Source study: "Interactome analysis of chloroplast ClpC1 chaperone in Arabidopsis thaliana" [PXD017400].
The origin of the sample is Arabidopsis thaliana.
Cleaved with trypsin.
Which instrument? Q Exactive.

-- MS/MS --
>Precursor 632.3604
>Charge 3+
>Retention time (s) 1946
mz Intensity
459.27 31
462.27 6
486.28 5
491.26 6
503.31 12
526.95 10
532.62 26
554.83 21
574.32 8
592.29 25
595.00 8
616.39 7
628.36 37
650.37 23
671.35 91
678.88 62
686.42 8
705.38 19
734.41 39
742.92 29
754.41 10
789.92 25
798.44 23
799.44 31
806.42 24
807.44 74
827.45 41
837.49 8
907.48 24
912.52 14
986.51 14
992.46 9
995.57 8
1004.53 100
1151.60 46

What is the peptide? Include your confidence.
1. IKFNIKFPTTLTSEQK: 99%

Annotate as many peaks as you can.
ion	m/z
b4-NH3	486.28
y5	592.29
b5	616.39
y6	705.38
y7	806.42
y14²⁺	827.45
y8	907.48
y9-H2O	986.51
y9	1004.53
y10	1151.60

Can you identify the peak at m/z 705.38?
At m/z 705.38: y6, corresponding to the last 6 residues (LTSEQK), charge 1+.

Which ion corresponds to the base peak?
m/z 1004.53: y9, the last 9 residues (PTTLTSEQK), charge 1+.

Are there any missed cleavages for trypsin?
2 skipped, after K2 and K6.

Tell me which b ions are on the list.
b5.